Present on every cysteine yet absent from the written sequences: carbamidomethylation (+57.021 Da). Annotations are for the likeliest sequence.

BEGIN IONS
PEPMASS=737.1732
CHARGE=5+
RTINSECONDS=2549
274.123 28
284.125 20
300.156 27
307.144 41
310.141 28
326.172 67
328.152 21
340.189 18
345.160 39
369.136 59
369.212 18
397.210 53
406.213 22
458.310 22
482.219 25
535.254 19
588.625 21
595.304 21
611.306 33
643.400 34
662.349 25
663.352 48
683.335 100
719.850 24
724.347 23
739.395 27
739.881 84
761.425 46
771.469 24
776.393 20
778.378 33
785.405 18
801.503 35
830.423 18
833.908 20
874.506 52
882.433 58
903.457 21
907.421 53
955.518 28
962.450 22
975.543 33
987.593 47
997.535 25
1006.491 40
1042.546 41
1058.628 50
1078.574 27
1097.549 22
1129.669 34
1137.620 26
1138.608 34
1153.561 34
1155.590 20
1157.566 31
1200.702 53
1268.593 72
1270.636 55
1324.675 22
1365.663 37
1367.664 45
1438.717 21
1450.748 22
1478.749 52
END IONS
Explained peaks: 307.144 -> y2, 406.213 -> y3, 535.254 -> y4, 663.352 -> y5, 778.378 -> y6, 907.421 -> y7, 1006.491 -> y8, 1153.561 -> y9, 1268.593 -> y10, 1367.664 -> y11, 719.850 -> y12++, 776.393 -> y13++, 833.908 -> y14++, 882.433 -> y15++, 588.625 -> y15+++, 369.136 -> b3, 482.219 -> b4, 595.304 -> b5, 724.347 -> b6, 1365.663 -> b11, 683.335 -> b11++, 1478.749 -> b12, 739.881 -> b12++, 903.457 -> b15++, 1450.748 -> a12, 274.123 -> int. CI, 300.156 -> int. DLA, 310.141 -> int. PTE-H2O, 326.172 -> int. LPD, 328.152 -> int. PTE, 340.189 -> int. ELP, 397.210 -> int. PDLA, 611.306 -> int. PDLAVD
Candidate peptides:
1. AHCILEIQRDELPTELPDLAVDFVEDKEVCK | 0.99
PTMs: only the fixed ones; Calculated mass: 3680.8066 Da; Precursor error: +6.2 ppm; Bonds covered: 21 of 30; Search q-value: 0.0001; Precursor neutral mass: 3680.830 Da; Residues whose order the peaks leave open: A1-C3, I7-E11, P13-E15, C30-K31

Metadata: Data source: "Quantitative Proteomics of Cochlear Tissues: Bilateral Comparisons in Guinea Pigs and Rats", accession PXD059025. Organisms in this study: Rattus norvegicus and Cavia porcellus. Sample details: run type: fraction series; material: cochlea (whole tissue); health: healthy; extract: SDS-PAGE in-gel trypsin digest; fraction: gel slice 4. Digestion enzyme: trypsin. Fragmentation was carried out by HCD, with Q Exactive as the instrument.